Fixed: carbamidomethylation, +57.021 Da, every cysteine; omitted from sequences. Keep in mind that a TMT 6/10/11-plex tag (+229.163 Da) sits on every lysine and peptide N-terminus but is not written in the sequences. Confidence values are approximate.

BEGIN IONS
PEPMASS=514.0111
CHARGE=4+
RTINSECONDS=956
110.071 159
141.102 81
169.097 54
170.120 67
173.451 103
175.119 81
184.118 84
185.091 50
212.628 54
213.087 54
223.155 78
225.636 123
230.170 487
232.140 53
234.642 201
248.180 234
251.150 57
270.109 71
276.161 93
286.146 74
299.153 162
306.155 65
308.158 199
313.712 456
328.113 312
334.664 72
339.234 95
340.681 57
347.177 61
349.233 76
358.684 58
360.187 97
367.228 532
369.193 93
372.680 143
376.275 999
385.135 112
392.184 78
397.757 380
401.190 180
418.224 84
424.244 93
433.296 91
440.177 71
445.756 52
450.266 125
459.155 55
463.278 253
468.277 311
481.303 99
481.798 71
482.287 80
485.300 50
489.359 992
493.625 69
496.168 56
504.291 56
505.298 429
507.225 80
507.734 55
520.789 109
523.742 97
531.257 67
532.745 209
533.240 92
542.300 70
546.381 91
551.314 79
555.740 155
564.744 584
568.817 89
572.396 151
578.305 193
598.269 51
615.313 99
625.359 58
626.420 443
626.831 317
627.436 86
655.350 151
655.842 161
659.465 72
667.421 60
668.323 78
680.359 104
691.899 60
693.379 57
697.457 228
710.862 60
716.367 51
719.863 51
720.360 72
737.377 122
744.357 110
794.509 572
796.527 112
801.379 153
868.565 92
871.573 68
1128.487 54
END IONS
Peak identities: 110.071: imm H, 141.102: int. PA-CO, 169.097: int. PA, 184.118: b1++, 185.091: int. PD-CO, 213.087: int. PD, 223.155: int. HI-CO, 225.636: b2-H2O++, 230.170: tag ion, 234.642: b2++, 251.150: int. HI, 270.109: int. GPD, 299.153: b3-H2O++, 306.155: int. PAH, 308.158: b3++, 313.712: y3++, 328.113: int. PDD, 339.234: a1, 349.233: y4++, 367.228: b1, 372.680: b4++, 376.275: y1, 385.135: int. GPDD, 392.184: b5-H2O++, 397.757: y5++, 401.190: b5++, 418.224: y9+++, 450.266: b2-H2O, 459.155: int. PDDM, 463.278: y6++, 468.277: b2, 489.359: y2, 507.225: b7++, 520.789: y7++, 551.314: b3-CH4SO, 555.740: b8-H2O++, 564.744: b8++, 578.305: y8++, 615.313: b3, 626.420: y3, 626.831: y9++, 655.350: y10++, 680.359: b4-CH4SO, 697.457: y4, 710.862: y11-H2O++, 719.863: y11++, 720.360: y11++ 13C, 737.377: b5-CH4SO, 744.357: b4, 794.509: y5, 801.379: b5, 1128.487: b8
First choice: HTM[Oxidation]EGPDDMPAHIK (0.99)
Modifications: oxidation on M3
Chemical formula: C82[13C]8H143N21[15N]2O27S2
Theoretical neutral mass: 2052.0174 Da
Intensity explained: 71%
Observed mass: 2052.015 Da
Order not shown by the fragments: none

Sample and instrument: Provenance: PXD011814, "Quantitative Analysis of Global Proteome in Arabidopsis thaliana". Material from Arabidopsis thaliana was analysed. Conditions of this sample: material: seedling. Proteins were subjected to digestion with trypsin. Fragmentation: HCD; instrument: Q Exactive.